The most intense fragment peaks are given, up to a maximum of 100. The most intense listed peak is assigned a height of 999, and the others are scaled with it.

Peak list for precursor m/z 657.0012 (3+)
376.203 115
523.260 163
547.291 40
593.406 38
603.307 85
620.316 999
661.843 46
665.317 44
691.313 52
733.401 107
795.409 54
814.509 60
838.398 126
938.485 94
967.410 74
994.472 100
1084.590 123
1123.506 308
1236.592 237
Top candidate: GVDFKGQDFELLPFGSGR
Posterior probability: 0.90
Runners-up: none close
Mods: none
Monoisotopic mass: 1967.9741 Da
Error: +3.9 ppm
Matched intensity: 68%
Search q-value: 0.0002
Precursor neutral mass: 1967.982 Da
Stretches of unproven order: G1-K5, G6-F9, F14-R18
Ion assignments: 523.26 y5+, 620.32 y6+, 733.40 y7+, 547.29 b5+, 994.47 b9+, 1123.51 b10+, 1236.59 b11+

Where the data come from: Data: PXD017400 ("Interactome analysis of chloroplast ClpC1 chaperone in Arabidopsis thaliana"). Sample species: Arabidopsis thaliana. Recorded for this sample: material: rosette leaf, StrepTactin affinity eluate. Proteins were proteolysed with trypsin. Spectra were acquired on Q Exactive.